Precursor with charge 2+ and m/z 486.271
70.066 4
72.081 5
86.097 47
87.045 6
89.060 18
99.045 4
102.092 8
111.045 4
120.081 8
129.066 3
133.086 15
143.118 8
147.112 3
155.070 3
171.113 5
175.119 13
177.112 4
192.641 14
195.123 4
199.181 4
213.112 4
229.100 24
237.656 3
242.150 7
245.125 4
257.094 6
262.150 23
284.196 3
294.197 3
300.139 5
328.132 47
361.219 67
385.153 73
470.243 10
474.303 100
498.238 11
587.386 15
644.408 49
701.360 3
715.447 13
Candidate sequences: {"C(pyrocam)LAGLIVSR": "75%"}
Precursor neutral mass: 970.527 Da
Peak assignments: 175.119 y1, 262.150 y2, 361.219 y3, 474.303 y4, 237.656 y4²⁺, 587.386 y5, 294.197 y5²⁺, 644.408 y6, 715.447 y7, 257.094 b2, 328.132 b3, 385.153 b4, 498.238 b5, 245.125 y2-NH3, 229.100 a2, 300.139 a3, 470.243 a5, 129.066 int(AG), 143.118 int(GL-CO), 171.113 int(GL), 242.150 int(LAG), 284.196 int(GLI), 72.081 V immonium, 86.097 L/I immonium

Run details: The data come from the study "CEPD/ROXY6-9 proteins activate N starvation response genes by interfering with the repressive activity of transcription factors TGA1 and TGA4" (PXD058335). Species of origin: Arabidopsis thaliana. Experimental condition: strain: Col-0; material: root; treatment: biotin 150 µM, 1 h; extract: streptavidin pull-down of biotinylated proteins. Proteins were cut into peptides with trypsin. Instrument: Q Exactive HF. The peak lists were processed by MaxQuant, which moves fragments of known charge to their 1+ m/z.